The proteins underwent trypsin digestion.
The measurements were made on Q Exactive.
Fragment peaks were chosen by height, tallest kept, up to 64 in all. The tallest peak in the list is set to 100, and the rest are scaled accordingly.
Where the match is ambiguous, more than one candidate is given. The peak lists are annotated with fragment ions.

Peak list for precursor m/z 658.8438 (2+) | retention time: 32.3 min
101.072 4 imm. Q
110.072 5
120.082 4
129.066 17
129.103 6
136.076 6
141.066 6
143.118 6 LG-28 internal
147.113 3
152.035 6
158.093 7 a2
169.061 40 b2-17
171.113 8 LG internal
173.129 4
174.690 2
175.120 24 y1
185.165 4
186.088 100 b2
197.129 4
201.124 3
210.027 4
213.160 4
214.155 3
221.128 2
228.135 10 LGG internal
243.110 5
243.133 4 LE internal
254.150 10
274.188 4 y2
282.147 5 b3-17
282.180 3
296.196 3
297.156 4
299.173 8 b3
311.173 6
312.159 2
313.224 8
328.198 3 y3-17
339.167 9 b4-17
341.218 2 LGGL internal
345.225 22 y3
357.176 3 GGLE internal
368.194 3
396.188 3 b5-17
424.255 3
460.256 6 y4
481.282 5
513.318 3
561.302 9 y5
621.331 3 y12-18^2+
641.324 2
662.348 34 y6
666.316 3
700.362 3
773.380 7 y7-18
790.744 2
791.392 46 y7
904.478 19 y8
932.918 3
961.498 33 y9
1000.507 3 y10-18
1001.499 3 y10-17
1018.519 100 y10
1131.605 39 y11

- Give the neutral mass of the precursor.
  In daltons, 1315.673, from (m/z − 1.00728) × 2.

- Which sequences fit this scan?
  GQLGGLETTDAVR
Assignment confidence: confident
Other candidates: none found

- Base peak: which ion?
  You are looking at b2 at m/z 186.088, which corresponds to the first 2 residues (GQ), charge 1+.